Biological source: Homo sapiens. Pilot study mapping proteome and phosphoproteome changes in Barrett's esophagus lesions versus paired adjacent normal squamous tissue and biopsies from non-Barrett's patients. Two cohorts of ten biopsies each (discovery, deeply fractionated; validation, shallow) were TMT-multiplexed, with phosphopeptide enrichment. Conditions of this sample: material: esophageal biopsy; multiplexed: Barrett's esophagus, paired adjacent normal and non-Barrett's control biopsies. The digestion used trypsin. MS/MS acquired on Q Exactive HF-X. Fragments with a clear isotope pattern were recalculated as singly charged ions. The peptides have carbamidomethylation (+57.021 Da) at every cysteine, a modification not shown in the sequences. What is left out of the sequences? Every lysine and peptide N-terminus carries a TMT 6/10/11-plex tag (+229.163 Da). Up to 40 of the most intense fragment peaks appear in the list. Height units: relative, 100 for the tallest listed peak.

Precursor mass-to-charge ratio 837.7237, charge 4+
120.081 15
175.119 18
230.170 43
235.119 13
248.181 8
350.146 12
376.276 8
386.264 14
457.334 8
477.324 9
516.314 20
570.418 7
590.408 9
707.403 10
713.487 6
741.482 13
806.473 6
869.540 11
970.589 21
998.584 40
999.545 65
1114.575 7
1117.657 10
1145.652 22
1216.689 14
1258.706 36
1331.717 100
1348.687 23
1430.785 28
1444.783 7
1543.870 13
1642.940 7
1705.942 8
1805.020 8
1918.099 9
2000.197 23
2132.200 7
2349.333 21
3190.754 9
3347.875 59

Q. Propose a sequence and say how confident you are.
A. RLLEQEFADVIVKPHDPATVDEVLR [secure, 99%]

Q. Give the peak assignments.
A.
mz,ion
1331.717,b(9)
999.545,y(9)
3347.875,prec
230.170,intact tag
998.584,b(6)
1430.785,b(10)
1348.687,y(12)
2000.197,b(13)
1145.652,b(7)
970.589,a(6)
2349.333,b(16)
516.314,y(4)
175.119,y(1)
120.081,Imm-F
1216.689,b(8)
1543.870,b(11)
741.482,b(4)
235.119,int. PH
350.146,int. PHD
869.540,b(5)
1117.657,b(15)++
707.403,int. KPHD
1918.099,y(15)
1805.020,y(14)
457.334,int. VK
1705.942,y(13)
570.418,int. IVK
1642.940,b(12)
1114.575,y(10)
2132.200,y(17)
713.487,a(4)

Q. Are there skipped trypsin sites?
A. Uncut after R1; total 1.